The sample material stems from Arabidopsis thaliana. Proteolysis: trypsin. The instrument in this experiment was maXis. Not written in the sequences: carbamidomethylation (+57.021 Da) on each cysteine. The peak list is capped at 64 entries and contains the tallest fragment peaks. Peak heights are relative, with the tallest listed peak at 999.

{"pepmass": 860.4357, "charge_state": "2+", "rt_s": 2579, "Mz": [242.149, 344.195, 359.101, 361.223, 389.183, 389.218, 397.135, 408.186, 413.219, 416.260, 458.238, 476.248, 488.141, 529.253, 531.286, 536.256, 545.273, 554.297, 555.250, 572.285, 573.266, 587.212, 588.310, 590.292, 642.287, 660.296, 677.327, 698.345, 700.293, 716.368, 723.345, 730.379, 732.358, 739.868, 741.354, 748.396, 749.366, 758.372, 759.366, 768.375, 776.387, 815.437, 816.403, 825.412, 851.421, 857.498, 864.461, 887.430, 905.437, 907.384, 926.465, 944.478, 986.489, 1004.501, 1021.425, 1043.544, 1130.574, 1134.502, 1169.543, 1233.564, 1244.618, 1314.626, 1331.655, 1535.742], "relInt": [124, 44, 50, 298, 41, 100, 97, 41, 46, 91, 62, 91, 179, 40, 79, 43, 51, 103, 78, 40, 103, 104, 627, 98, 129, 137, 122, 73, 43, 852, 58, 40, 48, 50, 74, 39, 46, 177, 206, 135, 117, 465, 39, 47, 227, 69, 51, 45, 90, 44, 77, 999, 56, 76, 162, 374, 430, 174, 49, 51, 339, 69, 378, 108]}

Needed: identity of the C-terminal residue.
R, that is, arginine.

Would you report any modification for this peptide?
No, nothing to report.

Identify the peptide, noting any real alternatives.
ALGFSNSVEVQGDQIR [firm]

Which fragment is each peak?
416.260 -> y3, 531.286 -> y4, 588.310 -> y5, 716.368 -> y6, 815.437 -> y7, 944.478 -> y8, 1043.544 -> y9, 1130.574 -> y10, 1244.618 -> y11, 1331.655 -> y12, 739.868 -> y13^2+, 1535.742 -> y14, 768.375 -> y14^2+, 242.149 -> b3, 389.218 -> b4, 476.248 -> b5, 590.292 -> b6, 677.327 -> b7, 776.387 -> b8, 905.437 -> b9, 1004.501 -> b10, 926.465 -> y8-H2O, 1314.626 -> y12-NH3, 816.403 -> y15-NH3^2+, 458.238 -> b5-H2O, 572.285 -> b6-H2O, 573.266 -> b6-NH3, 660.296 -> b7-NH3, 759.366 -> b8-NH3, 887.430 -> b9-H2O, 986.489 -> b10-H2O, 361.223 -> a4, 748.396 -> a8, 851.421 -> parent-H2O^2+

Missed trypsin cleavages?
No missed cleavages.

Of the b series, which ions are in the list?
b3, b4, b5, b6, b7, b8, b9 and b10.

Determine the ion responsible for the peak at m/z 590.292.
The signal at m/z 590.292 is annotated b6: the first 6 residues (ALGFSN), charge 1+.